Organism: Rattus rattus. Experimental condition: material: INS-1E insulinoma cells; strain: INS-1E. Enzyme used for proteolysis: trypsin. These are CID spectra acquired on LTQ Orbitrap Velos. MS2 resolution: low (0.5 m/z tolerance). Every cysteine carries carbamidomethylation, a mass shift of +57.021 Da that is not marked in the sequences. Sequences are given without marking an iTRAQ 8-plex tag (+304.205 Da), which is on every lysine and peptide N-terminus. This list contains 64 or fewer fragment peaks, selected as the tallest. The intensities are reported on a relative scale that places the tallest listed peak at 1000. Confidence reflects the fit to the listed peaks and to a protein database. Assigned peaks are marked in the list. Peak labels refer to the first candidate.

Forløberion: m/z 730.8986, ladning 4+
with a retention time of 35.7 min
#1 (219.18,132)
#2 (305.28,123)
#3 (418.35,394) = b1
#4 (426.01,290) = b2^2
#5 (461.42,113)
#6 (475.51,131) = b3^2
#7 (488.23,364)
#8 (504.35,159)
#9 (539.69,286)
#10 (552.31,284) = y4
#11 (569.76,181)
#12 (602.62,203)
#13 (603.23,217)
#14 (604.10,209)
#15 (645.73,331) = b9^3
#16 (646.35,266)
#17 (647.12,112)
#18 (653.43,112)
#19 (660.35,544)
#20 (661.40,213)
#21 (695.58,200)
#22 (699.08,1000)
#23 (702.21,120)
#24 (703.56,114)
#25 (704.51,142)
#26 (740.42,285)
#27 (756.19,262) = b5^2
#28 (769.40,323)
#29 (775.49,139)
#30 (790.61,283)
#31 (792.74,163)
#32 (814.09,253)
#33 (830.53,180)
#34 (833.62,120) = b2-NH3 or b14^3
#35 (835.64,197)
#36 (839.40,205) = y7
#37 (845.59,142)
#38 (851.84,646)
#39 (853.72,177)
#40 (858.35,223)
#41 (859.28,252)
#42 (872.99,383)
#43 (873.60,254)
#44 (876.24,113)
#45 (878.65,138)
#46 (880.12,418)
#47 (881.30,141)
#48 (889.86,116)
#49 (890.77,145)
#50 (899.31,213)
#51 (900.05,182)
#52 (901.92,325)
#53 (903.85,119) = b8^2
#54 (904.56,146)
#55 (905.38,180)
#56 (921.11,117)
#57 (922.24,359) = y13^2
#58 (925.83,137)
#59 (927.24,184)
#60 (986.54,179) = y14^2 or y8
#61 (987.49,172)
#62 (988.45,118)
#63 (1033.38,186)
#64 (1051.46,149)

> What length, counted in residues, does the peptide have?
17 residues long.

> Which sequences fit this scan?
IKVEKPVVEM[Oxidation]DGDEM[Oxidation]TR (prob. 95%)